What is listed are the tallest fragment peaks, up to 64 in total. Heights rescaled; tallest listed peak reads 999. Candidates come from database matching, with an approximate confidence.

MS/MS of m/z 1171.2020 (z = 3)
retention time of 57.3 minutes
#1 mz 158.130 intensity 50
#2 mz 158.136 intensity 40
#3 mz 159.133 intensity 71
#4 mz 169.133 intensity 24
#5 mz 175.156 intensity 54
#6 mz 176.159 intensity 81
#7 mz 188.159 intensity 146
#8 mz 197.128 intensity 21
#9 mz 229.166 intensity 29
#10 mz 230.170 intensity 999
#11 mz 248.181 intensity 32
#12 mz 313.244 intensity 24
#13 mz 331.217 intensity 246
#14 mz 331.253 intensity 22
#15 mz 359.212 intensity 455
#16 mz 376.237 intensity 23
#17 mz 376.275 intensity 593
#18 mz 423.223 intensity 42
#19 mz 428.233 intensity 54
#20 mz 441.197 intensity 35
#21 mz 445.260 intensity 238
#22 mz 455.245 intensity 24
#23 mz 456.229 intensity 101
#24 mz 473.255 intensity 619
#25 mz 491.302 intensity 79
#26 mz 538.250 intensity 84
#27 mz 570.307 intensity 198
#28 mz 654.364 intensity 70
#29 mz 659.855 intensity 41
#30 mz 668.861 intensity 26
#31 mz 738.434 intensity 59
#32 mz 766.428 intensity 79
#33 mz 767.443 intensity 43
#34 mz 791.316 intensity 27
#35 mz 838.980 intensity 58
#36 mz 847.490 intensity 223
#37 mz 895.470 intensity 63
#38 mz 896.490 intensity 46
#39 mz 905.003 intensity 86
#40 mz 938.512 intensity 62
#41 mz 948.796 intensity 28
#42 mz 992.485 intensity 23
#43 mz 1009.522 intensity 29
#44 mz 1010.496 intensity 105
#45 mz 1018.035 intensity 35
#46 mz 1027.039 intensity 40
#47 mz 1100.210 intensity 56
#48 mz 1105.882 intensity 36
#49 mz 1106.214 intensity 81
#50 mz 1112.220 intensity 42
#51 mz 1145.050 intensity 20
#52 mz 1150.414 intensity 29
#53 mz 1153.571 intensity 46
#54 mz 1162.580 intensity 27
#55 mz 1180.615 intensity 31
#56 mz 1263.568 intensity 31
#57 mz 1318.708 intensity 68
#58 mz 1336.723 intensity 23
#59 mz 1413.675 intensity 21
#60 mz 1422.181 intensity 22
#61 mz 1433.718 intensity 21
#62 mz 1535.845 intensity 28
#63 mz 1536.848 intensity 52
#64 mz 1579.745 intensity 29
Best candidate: [TMT6plex]-ENPPVEDS[Phospho]S[Phospho]DEDDK[TMT6plex]RNQGNLYDK[TMT6plex] (prob. 99%)
Modifications: a TMT 6/10/11-plex tag on the N-terminus, phosphorylation on S8, phosphorylation on S9, a TMT 6/10/11-plex tag on K14 and a TMT 6/10/11-plex tag on K23 | Formula: C132[13C]12H228N35[15N]3O59P2 | Monoisotopic mass: 3510.5798 Da | Mass error: +1.3 ppm | Intensity explained: 80% | Backbone bonds with an ion: 16 of 22 | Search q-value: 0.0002 | From protein: Dolichyl-diphosphooligosaccharide--protein glycosyltransferase subunit STT3B (STT3B, Q8TCJ2) | Location: 491-513 | Species: Homo sapiens | Observed mass: 3510.584 Da | Order not shown by the fragments: P4-V5, S8-D10, E11-D12, N16-Q17, G18-N19
Matched peaks:
#1 mz 158.130 intensity 50 = none
#2 mz 158.136 intensity 40 = none
#3 mz 159.133 intensity 71 = none
#4 mz 169.133 intensity 24 = int. PV-28
#5 mz 175.156 intensity 54 = none
#6 mz 176.159 intensity 81 = none
#7 mz 188.159 intensity 146 = none
#8 mz 197.128 intensity 21 = int. PV
#9 mz 229.166 intensity 29 = none
#10 mz 230.170 intensity 999 = whole tag
#11 mz 248.181 intensity 32 = none
#12 mz 313.244 intensity 24 = none
#13 mz 331.217 intensity 246 = a1
#14 mz 331.253 intensity 22 = none
#15 mz 359.212 intensity 455 = b1
#16 mz 376.237 intensity 23 = none
#17 mz 376.275 intensity 593 = y1
#18 mz 423.223 intensity 42 = int. PPVE
#19 mz 428.233 intensity 54 = none
#20 mz 441.197 intensity 35 = int. PVED
#21 mz 445.260 intensity 238 = a2
#22 mz 455.245 intensity 24 = b2-18
#23 mz 456.229 intensity 101 = b2-17
#24 mz 473.255 intensity 619 = b2
#25 mz 491.302 intensity 79 = y2
#26 mz 538.250 intensity 84 = int. PPVED
#27 mz 570.307 intensity 198 = b3
#28 mz 654.364 intensity 70 = y3
#29 mz 659.855 intensity 41 = y9-18^2+
#30 mz 668.861 intensity 26 = y9^2+
#31 mz 738.434 intensity 59 = a5
#32 mz 766.428 intensity 79 = b5
#33 mz 767.443 intensity 43 = y4
#34 mz 791.316 intensity 27 = none
#35 mz 838.980 intensity 58 = y10-17^2+
#36 mz 847.490 intensity 223 = y10^2+
#37 mz 895.470 intensity 63 = b6
#38 mz 896.490 intensity 46 = y11-17^2+
#39 mz 905.003 intensity 86 = y11^2+
#40 mz 938.512 intensity 62 = y6
#41 mz 948.796 intensity 28 = none
#42 mz 992.485 intensity 23 = b7-18
#43 mz 1009.522 intensity 29 = none
#44 mz 1010.496 intensity 105 = b7
#45 mz 1018.035 intensity 35 = y13-18^2+
#46 mz 1027.039 intensity 40 = y13^2+
#47 mz 1100.210 intensity 56 = none
#48 mz 1105.882 intensity 36 = none
#49 mz 1106.214 intensity 81 = none
#50 mz 1112.220 intensity 42 = none
#51 mz 1145.050 intensity 20 = none
#52 mz 1150.414 intensity 29 = none
#53 mz 1153.571 intensity 46 = none
#54 mz 1162.580 intensity 27 = none
#55 mz 1180.615 intensity 31 = y8
#56 mz 1263.568 intensity 31 = none
#57 mz 1318.708 intensity 68 = y9-18
#58 mz 1336.723 intensity 23 = y9
#59 mz 1413.675 intensity 21 = none
#60 mz 1422.181 intensity 22 = none
#61 mz 1433.718 intensity 21 = none
#62 mz 1535.845 intensity 28 = none
#63 mz 1536.848 intensity 52 = none
#64 mz 1579.745 intensity 29 = none

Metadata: Taxonomy: Homo sapiens. Recorded for this sample: strain: KKU-100; material: biliary tract cancer cells; extract: IMAC phosphopeptide enrichment. The peptides result from digestion with trypsin. Data were collected on Q Exactive.